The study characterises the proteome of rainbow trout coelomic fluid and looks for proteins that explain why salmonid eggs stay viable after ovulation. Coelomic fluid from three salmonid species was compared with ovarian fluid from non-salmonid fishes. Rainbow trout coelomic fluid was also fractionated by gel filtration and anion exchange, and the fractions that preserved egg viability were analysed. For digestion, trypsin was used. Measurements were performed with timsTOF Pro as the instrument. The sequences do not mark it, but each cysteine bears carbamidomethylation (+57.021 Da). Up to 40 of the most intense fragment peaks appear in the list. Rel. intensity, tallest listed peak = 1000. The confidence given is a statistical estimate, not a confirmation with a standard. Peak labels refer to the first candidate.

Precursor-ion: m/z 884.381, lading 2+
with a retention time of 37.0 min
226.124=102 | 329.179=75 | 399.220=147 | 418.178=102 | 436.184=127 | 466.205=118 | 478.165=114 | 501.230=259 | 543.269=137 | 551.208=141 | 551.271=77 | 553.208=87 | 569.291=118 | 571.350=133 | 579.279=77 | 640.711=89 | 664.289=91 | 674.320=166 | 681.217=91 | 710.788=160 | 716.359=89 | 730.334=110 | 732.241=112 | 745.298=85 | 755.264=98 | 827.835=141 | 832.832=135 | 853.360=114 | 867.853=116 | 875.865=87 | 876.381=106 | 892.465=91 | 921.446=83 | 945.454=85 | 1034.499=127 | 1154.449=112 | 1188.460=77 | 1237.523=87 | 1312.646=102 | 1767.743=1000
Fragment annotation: 329.179 b3 | 418.178 y3-H2O | 436.184 y3 | 501.230 b5 | 551.208 y4 | 664.289 y5 | 827.835 y14++ | 875.865 p-NH3++ | 1154.449 y9 | 1767.743 p
Match: LQSDGLTCNDIDECK (0.99)
Elemental formula: C69H114N20O30S2; Calculated mass: 1766.7451 Da; Matched intensity: 40%; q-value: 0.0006